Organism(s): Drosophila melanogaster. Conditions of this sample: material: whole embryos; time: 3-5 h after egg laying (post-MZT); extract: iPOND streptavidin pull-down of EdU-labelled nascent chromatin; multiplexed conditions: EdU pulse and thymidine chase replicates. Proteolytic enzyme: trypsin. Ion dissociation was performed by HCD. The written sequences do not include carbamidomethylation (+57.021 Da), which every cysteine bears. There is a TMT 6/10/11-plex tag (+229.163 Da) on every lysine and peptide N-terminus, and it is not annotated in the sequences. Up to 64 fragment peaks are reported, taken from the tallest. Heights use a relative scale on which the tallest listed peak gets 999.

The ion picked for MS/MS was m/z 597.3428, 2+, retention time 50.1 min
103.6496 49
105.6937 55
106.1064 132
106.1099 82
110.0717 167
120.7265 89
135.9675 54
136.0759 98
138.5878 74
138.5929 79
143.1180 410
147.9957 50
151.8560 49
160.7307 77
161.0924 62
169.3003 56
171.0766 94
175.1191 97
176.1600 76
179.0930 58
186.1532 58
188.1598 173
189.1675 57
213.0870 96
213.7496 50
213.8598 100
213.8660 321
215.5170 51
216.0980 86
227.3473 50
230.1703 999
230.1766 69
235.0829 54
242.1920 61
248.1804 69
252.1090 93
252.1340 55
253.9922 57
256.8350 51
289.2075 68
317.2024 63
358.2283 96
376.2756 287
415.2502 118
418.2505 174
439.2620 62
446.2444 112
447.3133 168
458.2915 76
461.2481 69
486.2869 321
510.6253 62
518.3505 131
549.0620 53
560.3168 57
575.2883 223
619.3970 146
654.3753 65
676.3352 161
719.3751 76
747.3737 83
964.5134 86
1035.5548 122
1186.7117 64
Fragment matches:
y1 +K	376.2756
y2 +A	447.3133
y3 +A	518.3505
y4 +T	619.3970
b1 +S	317.2024
b2 +E	446.2444
b3 +E	575.2883
b4 +T	676.3352
b5 +A	747.3737
a1	289.2075
a2	418.2505
a5	719.3751
whole tag	230.1703
Match: SEETAAK, probability 0.99
Modifications: only the fixed ones | Elemental formula: C45[13C]8H90N10[15N]2O18 | Calculated monoisotopic mass: 1192.6705 Da | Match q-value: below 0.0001 | Source protein: histone acetyltransferase (enok, Q9W1A9) | Position in protein: 1172-1178 | Precursor neutral mass: 1192.671 Da | Residues the ladder does not order: none